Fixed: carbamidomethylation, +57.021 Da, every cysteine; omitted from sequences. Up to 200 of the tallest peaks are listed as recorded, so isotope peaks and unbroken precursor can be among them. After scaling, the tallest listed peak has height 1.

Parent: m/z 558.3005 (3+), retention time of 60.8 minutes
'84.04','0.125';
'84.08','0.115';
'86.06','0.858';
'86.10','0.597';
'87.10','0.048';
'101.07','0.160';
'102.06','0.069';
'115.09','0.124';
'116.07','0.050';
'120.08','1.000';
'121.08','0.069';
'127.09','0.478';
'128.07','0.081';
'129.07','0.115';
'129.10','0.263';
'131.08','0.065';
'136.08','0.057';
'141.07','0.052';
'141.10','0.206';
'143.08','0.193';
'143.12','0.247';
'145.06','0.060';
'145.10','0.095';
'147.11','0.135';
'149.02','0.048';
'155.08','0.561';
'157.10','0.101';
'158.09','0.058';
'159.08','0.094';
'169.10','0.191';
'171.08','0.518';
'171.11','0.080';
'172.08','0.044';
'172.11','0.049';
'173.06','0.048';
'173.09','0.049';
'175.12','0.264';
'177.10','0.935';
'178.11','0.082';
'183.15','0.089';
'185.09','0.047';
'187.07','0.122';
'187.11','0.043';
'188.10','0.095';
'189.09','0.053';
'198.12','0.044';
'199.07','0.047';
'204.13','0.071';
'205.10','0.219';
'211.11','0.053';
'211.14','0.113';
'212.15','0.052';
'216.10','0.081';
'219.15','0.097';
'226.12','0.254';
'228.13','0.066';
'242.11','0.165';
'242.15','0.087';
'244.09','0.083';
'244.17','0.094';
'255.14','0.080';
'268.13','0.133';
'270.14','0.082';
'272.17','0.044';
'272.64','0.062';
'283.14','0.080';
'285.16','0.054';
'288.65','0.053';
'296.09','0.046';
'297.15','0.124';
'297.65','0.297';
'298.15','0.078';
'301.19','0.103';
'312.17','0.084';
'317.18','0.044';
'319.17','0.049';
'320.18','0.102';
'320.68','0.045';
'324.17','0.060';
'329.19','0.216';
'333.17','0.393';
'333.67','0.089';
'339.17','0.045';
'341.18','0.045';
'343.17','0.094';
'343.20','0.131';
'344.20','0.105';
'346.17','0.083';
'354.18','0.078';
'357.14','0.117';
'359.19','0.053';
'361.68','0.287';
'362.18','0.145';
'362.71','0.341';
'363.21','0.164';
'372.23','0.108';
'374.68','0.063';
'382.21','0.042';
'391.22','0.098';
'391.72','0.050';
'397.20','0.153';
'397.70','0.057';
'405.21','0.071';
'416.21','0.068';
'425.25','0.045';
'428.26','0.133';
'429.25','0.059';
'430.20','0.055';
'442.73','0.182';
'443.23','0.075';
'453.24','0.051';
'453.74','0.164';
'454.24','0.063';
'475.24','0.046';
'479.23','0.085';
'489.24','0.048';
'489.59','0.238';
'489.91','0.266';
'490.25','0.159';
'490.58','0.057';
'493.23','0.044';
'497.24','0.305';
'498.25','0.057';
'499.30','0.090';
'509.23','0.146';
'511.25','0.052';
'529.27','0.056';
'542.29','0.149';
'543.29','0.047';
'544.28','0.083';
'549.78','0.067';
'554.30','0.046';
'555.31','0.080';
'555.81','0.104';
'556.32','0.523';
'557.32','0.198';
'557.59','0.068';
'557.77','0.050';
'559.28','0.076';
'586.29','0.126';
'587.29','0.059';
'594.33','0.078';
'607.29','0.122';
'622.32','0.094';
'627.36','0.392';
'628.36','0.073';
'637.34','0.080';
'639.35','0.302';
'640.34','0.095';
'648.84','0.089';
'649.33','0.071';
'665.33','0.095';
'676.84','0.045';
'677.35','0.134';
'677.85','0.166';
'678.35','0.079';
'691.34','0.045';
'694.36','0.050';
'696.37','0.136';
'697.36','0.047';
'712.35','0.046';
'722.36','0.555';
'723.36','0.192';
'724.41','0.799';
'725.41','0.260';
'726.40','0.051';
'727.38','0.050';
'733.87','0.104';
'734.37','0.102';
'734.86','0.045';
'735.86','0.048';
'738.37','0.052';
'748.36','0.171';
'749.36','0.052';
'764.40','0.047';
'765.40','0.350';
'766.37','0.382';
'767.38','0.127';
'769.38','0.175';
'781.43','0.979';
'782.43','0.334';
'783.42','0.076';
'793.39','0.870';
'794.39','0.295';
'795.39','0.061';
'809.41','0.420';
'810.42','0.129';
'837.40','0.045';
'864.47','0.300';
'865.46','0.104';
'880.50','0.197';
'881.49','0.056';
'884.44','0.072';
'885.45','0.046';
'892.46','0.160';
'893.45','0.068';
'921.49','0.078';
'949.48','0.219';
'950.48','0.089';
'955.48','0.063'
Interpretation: RGEPGPAGAVGPAGAVGPR, probability 99%
Molecular formula: C71H117N25O22
Theoretical neutral mass: 1671.8805 Da
Error: -0.5 ppm
Share of listed intensity explained: 39%
Backbone bonds with an ion: 14 of 18
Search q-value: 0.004
Measured neutral mass: 1671.880 Da
Specificity: one end was not made by the enzyme
Fragment matches: [(84.04, "imm E-H2O"), (102.06, "imm E"), (158.09, "y1-NH3+"), (175.12, "y1+"), (226.12, "int GPA"), (228.13, "int GAV"), (255.14, "y2-NH3+"), (272.17, "y2+"), (283.14, "int GPAG"), (285.16, "int GAVG"), (288.65, "b6-H2O++"), (297.15, "int PAGA"), (297.65, "b6++"), (298.15, "b6++ 13C"), (312.17, "y3-NH3+"), (324.17, "b7-H2O++"), (329.19, "y3+"), (333.17, "b7++"), (333.67, "b7++ 13C"), (361.68, "b8++"), (362.18, "b8++ 13C"), (362.71, "y8++"), (363.21, "y8++ 13C"), (391.22, "y9++"), (391.72, "y9++ 13C"), (397.20, "b9++"), (397.70, "b9++ 13C"), (428.26, "y4+"), (479.23, "b5-H2O+"), (497.24, "b5+"), (498.25, "b5+ 13C"), (499.30, "y5+"), (556.32, "y6+"), (557.32, "y6+ 13C"), (627.36, "y7+"), (628.36, "y7+ 13C"), (637.34, "a7+"), (665.33, "b7+"), (694.36, "a8+"), (722.36, "b8+"), (723.36, "b8+ 13C"), (724.41, "y8+"), (725.41, "y8+ 13C"), (764.40, "y9-NH3+"), (765.40, "a9+"), (781.43, "y9+"), (782.43, "y9+ 13C"), (793.39, "b9+"), (794.39, "b9+ 13C"), (864.47, "a10+"), (865.46, "a10+ 13C"), (880.50, "y10+"), (892.46, "b10+"), (921.49, "a11+"), (949.48, "b11+"), (950.48, "b11+ 13C")]

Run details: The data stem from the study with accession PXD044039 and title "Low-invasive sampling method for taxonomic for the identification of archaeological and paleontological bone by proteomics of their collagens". The digestion used trypsin. Measurements were performed with Q Exactive Plus as the instrument.